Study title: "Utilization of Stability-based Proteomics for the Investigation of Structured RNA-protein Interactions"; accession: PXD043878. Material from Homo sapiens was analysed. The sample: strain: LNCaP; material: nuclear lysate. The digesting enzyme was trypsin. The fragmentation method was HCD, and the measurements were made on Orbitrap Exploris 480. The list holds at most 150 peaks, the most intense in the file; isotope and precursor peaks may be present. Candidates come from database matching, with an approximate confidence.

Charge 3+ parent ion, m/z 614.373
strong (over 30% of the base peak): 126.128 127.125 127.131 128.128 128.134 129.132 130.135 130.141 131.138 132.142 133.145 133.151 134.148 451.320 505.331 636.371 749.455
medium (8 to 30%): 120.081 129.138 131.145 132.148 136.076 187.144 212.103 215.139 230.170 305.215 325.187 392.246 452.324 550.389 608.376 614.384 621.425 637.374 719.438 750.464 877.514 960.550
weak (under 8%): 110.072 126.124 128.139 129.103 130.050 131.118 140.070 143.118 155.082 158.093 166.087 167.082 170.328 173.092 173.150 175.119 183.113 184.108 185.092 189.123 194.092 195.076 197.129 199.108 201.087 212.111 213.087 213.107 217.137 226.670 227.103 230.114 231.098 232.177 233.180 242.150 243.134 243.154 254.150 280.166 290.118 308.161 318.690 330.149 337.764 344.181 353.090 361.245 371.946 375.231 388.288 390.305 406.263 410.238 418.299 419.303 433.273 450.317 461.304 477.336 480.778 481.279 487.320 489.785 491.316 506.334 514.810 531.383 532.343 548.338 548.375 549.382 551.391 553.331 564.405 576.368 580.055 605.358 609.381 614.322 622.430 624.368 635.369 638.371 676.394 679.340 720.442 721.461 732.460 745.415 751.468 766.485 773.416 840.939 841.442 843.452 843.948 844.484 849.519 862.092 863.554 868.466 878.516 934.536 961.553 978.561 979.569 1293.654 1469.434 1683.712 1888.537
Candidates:
#1 [+304.2071]-SLMIQTLEAVK[+304.2071]	99%
PTMs: a TMTpro tag on the N-terminus and a TMTpro tag on K11; Elemental formula: C70[13C]14H147N15[15N]4O23S; Theoretical neutral mass: 1840.0989 Da; Bonds covered: 9 of 10; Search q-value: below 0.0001; Source protein: Small ribosomal subunit protein uS7m (MRPS7, Q9Y2R9); Organism: Homo sapiens; Observed mass: 1840.097 Da; Residues whose order the peaks leave open: L7-E8
Peak identities: 126.124 is reporter | 126.128 is reporter | 127.125 is reporter | 127.131 is reporter | 128.128 is reporter | 128.134 is reporter | 128.139 is reporter | 129.132 is reporter | 129.138 is reporter | 130.135 is reporter | 130.141 is reporter | 131.138 is reporter | 131.145 is reporter | 132.142 is reporter | 132.148 is reporter | 133.145 is reporter | 133.151 is reporter | 134.148 is reporter | 173.092 is int EA-28 | 187.144 is int TL-28 | 197.129 is int TL-18 | 201.087 is int EA | 212.103 is int QT-18 | 213.107 is int QT-18 13C | 215.139 is int TL | 230.114 is int QT | 242.150 is int IQ | 243.134 is int LE | 243.154 is int IQ 13C | 305.215 is tag ion | 344.181 is int TLE | 392.246 is b1 | 451.320 is y1 | 452.324 is y1 13C | 477.336 is a2 | 487.320 is b2-18 | 505.331 is b2 | 506.334 is b2 13C | 550.389 is y2 | 551.391 is y2 13C | 608.376 is precursor-18^3+ | 621.425 is y3 | 622.430 is y3 13C | 636.371 is b3 | 637.374 is b3 13C | 638.371 is b3 13C2 | 721.461 is a4 | 732.460 is y4-18 | 749.455 is b4 | 750.464 is b4 13C | 751.468 is b4 13C2 | 849.519 is a5 | 863.554 is y5 | 877.514 is b5 | 878.516 is b5 13C | 960.550 is b6-18 | 961.553 is b6-18 13C | 978.561 is b6 | 979.569 is b6 13C